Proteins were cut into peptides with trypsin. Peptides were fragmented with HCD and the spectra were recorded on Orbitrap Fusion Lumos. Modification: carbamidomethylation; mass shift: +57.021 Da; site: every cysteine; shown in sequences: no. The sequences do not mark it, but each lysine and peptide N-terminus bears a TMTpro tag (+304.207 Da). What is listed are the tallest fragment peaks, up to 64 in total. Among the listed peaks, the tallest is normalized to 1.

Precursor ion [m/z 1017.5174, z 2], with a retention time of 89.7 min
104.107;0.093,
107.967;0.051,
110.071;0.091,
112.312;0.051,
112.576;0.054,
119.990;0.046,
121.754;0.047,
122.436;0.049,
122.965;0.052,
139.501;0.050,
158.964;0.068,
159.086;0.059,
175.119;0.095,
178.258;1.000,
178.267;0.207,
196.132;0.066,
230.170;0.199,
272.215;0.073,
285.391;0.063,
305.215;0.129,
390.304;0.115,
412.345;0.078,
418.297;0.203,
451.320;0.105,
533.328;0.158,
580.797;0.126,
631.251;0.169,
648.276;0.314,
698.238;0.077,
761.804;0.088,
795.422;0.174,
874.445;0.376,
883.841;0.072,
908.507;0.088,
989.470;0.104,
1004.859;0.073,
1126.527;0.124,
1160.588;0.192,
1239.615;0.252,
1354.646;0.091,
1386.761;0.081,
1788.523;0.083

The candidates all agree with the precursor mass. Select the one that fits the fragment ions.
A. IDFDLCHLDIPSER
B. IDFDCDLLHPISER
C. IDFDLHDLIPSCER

IDFDLHDLIPSCER, labeled C. The matched b and y ions number 8 for A, 6 for B and 14 for C.

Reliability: almost certain, 99%
Fragment annotation: {"110.071": "H immonium", "175.119": "y1", "305.215": "whole tag", "390.304": "a1", "418.297": "b1", "533.328": "b2", "580.797": "b7++", "631.251": "y5-NH3", "648.276": "y5", "795.422": "b4", "874.445": "y7", "908.507": "b5", "989.470": "y8", "1126.527": "y9", "1160.588": "b7", "1239.615": "y10", "1354.646": "y11", "1386.761": "b9"}